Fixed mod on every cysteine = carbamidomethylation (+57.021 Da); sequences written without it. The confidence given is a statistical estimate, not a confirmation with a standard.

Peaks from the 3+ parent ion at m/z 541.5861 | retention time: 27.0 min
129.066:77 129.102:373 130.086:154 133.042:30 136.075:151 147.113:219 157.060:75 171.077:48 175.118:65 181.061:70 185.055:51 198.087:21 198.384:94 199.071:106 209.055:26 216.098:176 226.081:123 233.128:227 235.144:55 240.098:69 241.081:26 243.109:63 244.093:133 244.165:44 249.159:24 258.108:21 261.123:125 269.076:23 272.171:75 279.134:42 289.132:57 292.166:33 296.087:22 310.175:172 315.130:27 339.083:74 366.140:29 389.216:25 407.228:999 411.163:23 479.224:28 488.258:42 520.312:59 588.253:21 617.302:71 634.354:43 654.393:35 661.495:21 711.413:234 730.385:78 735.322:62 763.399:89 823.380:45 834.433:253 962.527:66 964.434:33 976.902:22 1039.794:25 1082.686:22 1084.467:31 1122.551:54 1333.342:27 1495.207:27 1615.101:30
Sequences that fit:
  NEEQCKAENIPYK	99%
Formula: C68H107N19O25S | Calculated mass: 1621.7406 Da | Cleavages seen: 10 of 12 | Protein: Dihydrolipoyl dehydrogenase (G4VCN8) | Organism: Schistosoma mansoni | Order not fixed by the main ion series: N1-E2, E3-Q4
Matched peaks:
ion	m/z
y1-H2O	129.102
y1-NH3	130.086
imm C(cam)	133.042
imm Y	136.075
y1	147.113
a2	216.098
b2-H2O	226.081
int PY-CO	233.128
int EQ-H2O	240.098
b2	244.093
int EQ	258.108
int PY	261.123
int CK	289.132
y2-H2O	292.166
y2	310.175
int AEN	315.130
y3-H2O	389.216
y3	407.228
y4	520.312
y10-NH3(2+)	617.302
y5	634.354
y6	763.399
y7	834.433
y8	962.527
y9	1122.551

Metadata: In terms of species, the sample is from Schistosoma mansoni. Recorded for this sample: material: esophageal fragment of adult worm; time: adult, 45 days after mouse infection. enzyme=trypsin. Measured on Q Exactive HF.